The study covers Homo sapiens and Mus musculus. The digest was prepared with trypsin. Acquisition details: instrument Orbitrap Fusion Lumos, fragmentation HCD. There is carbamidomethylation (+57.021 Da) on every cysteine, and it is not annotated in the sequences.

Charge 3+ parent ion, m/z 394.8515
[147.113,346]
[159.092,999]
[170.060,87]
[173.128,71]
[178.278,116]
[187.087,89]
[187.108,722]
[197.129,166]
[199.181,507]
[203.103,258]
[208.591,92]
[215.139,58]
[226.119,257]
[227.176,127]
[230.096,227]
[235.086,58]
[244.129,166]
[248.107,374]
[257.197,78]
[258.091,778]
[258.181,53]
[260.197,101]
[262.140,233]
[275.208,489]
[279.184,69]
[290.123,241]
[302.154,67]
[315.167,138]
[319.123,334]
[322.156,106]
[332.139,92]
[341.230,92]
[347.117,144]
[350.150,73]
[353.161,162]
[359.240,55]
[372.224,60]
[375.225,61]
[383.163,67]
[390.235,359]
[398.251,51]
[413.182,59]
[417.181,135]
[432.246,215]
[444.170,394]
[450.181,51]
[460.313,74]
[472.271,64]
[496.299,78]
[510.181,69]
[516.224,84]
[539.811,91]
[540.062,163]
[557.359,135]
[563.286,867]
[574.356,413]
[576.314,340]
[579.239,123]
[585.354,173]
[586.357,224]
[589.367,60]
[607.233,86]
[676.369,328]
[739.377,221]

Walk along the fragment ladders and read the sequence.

Precursor m/z 394.8515 at 3+ works out to 1181.533 Da neutral mass.

y series, C-terminal end first, starting from the mass of water plus a proton (19.018):
y1 147.113: +128.095 = K
y2 275.208: +128.095 = K
y3 390.235: +115.027 = D
y4 576.314: +186.079 = W
y5 739.377: +163.063 = Y
Last y ion to MH+: 443.16 = a gap (residues unknown)

The b-ion series, read from the N-terminus, with a start of 1.007 (one proton):
b2 258.091: +257.084 = perhaps C(+57.02) + P, or E + Q (order unknown)
b3 444.170: +186.079 = W
b4 607.233: +163.063 = Y

Partial sequence: [257.084]WYWDKK.

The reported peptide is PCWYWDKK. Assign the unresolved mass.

257.084 Da is PC(+57.02), whose residues add up to 257.083.
Whole peptide: calculated 1181.533 Da, measured 1181.533.

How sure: high, 99%
Peak assignments: 159.092 immonium W | 258.091 b_2 | 187.108 y_3-NH3++ | 275.208 y_2 | 444.170 b_3 | 390.235 y_3 | 147.113 y_1 | 576.314 y_4 | 230.096 a_2 | 739.377 y_5 | 579.239 a_4 | 607.233 b_4 | 257.197 y_2-H2O | 510.181 internal CWY | 372.224 y_3-H2O | 258.181 y_2-NH3